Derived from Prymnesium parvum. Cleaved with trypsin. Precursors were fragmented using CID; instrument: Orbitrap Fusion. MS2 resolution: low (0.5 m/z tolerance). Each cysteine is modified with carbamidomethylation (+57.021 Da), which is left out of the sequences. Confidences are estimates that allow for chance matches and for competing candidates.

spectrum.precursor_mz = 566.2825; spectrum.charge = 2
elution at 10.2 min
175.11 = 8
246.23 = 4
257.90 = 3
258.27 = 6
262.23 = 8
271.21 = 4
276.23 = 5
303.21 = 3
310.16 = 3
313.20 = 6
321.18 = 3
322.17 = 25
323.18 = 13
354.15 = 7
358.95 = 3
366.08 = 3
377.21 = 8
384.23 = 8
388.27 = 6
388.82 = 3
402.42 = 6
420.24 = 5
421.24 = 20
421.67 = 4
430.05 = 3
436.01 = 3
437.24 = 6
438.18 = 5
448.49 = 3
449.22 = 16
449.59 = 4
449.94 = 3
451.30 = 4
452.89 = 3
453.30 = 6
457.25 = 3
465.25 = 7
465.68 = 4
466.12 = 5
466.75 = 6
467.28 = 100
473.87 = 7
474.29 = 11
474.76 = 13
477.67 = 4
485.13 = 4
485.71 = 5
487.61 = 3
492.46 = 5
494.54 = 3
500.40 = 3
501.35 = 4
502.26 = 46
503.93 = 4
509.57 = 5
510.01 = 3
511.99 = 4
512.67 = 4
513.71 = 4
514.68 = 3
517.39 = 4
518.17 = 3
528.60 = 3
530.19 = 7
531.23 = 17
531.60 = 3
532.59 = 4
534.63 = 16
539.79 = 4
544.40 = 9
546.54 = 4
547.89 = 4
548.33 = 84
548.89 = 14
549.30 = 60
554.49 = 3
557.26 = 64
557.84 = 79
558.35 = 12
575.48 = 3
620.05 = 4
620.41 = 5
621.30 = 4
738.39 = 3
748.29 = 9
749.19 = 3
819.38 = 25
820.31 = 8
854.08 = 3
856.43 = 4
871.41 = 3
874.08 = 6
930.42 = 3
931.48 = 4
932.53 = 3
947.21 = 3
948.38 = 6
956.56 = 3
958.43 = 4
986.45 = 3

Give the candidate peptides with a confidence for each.
* LAQAQNETEK - 0.99

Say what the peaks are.
276.23 → y2
377.21 → y3
748.29 → y6
819.38 → y7
474.29 → y8^2+
313.20 → b3
384.23 → b4
856.43 → b8
738.39 → b7-17
557.26 → precursor-18^2+
749.19 → y6 iso1
820.31 → y7 iso1

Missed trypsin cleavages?
Count: 0.

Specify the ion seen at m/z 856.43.
Peak at m/z 856.43, assigned b8: the first 8 residues (LAQAQNET), charge 1+.

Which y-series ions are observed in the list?
y2, y3, y6, y7 and y8.